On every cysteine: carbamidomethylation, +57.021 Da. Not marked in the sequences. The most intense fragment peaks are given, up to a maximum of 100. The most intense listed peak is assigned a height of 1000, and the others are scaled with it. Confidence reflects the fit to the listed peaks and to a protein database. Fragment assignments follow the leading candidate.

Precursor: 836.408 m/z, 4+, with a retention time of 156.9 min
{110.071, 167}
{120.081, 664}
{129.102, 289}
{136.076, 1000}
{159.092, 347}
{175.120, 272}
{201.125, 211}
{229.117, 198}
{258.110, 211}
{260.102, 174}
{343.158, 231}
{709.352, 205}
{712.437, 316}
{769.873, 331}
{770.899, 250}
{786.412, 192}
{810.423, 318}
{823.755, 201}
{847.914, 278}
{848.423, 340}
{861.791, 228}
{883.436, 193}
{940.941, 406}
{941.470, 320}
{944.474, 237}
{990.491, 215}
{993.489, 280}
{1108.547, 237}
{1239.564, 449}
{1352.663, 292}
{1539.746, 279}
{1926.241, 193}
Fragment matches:
mz,ion
110.071,immonium H
120.081,immonium F
136.076,immonium Y
175.120,y1
201.125,a2
229.117,b2
258.110,int. EQ
343.158,int. VDAG
709.352,y5
769.873,y12^2
847.914,y14^2
848.423,y14^2 M+1
883.436,y15^2
940.941,y16^2
990.491,y17^2
993.489,y7
1239.564,y9
1352.663,y10
Peptide call: IDTEGTNYEQLVVDAGVSVIMDFHYNEKR
Match confidence: fairly confident, 90%
Other candidates: -
Mods: none | Elemental formula: C146H224N38O50S | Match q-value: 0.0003 | From protein: Pro-epidermal growth factor (EGF, P01133) | Location: 59-87 | Species: Homo sapiens | Observed mass: 3341.603 Da

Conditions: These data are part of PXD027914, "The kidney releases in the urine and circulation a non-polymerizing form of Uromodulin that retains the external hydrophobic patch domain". Organism(s): Homo sapiens. Sample details: material: urine; method: Orbitrap Exploris 480, FAIMS 3 compensation voltages, 180 min gradient. Protein cleavage by trypsin. Fragmentation by HCD.